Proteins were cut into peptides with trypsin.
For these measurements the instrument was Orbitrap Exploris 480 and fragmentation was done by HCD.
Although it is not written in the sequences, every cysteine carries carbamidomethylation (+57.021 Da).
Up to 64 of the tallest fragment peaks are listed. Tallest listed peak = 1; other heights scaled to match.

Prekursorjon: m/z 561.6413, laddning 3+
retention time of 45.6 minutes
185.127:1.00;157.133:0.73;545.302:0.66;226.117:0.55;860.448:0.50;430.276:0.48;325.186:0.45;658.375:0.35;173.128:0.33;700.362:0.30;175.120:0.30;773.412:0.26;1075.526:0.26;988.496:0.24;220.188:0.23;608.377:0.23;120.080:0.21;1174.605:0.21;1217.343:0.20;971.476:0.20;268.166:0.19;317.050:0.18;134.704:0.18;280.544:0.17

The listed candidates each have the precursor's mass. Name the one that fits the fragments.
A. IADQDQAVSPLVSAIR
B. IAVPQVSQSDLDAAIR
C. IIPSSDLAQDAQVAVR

B = IAVPQVSQSDLDAAIR.

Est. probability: 0.99
Peak labels:
- a2, 157.133
- y1, 175.120
- b2, 185.127
- internal-PQ, 226.117
- internal-AVP, 268.166
- internal-VPQ, 325.186
- y4, 430.276
- y5, 545.302
- b6, 608.377
- y6, 658.375
- y13^2, 700.362
- y7, 773.412
- y8, 860.448
- y9-NH3, 971.476
- y9, 988.496
- y10, 1075.526
- y11, 1174.605